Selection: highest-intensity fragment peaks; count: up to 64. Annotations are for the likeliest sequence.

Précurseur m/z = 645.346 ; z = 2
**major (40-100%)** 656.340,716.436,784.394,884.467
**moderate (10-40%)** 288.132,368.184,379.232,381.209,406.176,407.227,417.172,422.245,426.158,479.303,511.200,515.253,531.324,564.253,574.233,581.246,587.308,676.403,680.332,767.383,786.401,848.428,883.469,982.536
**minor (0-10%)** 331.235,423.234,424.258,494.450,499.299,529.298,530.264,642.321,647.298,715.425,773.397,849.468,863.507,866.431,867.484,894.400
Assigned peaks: 422.245 (y4), 656.340 (y6), 784.394 (y7), 883.469 (y8), 982.536 (y9), 407.227 (b4), 767.383 (y7-NH3), 866.431 (y8-NH3), 379.232 (a4), 424.258 (PVVQ internal)
Proposed peptides:
1) [Gln->pyro-Glu]-QVPVVQAYAFGK, 0.90
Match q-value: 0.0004
Neutral mass: 1288.677 Da
Order not fixed by the main ion series: Q1-P3, A7-Y8, A9-K12

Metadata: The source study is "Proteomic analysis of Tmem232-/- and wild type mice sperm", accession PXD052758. Sample organism: Mus musculus. The sample: material: sperm from caudal epididymis; time: 8 weeks old; multiplexed genotypes: Tmem232 knockout and wild type. Proteolytic enzyme: trypsin. The mass spectrometer was timsTOF Pro. Fragment peaks have been charge-reduced to 1+ wherever their charge could be determined.